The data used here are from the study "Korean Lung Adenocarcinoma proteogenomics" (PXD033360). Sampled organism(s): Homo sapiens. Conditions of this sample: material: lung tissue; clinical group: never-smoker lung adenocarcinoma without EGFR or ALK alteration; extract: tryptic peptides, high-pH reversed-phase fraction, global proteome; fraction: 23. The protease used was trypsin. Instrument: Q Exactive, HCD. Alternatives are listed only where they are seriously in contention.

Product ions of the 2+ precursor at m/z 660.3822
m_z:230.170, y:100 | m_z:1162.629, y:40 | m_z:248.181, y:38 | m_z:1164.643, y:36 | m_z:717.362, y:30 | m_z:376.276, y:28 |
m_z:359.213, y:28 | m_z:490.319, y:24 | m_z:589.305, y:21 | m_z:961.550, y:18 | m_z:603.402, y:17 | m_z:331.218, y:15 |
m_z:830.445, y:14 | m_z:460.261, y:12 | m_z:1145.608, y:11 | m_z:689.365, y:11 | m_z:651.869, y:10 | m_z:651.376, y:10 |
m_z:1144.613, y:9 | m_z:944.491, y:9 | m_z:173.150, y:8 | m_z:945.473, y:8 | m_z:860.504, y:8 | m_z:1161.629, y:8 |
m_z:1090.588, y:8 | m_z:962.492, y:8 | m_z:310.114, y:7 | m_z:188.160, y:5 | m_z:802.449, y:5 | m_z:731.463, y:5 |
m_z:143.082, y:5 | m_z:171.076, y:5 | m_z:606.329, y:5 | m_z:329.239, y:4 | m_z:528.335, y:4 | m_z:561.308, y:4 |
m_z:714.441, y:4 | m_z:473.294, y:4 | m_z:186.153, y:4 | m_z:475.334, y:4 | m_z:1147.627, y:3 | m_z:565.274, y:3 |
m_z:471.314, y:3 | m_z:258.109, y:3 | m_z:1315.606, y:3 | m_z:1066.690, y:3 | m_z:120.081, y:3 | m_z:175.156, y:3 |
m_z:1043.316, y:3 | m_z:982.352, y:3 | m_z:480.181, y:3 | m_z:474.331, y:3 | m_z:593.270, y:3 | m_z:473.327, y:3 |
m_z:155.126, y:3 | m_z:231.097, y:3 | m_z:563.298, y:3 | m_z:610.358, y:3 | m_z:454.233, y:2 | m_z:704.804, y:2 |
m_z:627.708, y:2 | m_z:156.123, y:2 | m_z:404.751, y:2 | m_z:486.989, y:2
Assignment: [TMT6plex]-ETEQINK[TMT6plex]
Probability correct: 55%
Lower-ranked matches: [TMT6plex]-ETEQLNK[TMT6plex], 40%
The sequence fits with Ile and with Leu.
Measured neutral mass: 1318.750 Da
Assigned peaks for the leading candidate: y1 +K[TMT6plex] = 376.28 | y2 +N = 490.32 | y3 +I = 603.40 | y4 +Q = 731.46 | y5 +E = 860.50 | y6 +T = 961.55 | b1 +[TMT6plex]-E = 359.21 | b2 +T = 460.26 | b3 +E = 589.31 | b4 +Q = 717.36 | b5 +I = 830.45 | b6 +N = 944.49 | y2-NH3 = 473.29 | y4-NH3 = 714.44 | a1 = 331.22 | a3 = 561.31 | a4 = 689.37 | a5 = 802.45 | p-H2O²⁺ = 651.38 | p-NH3²⁺ = 651.87 | tag ion = 230.17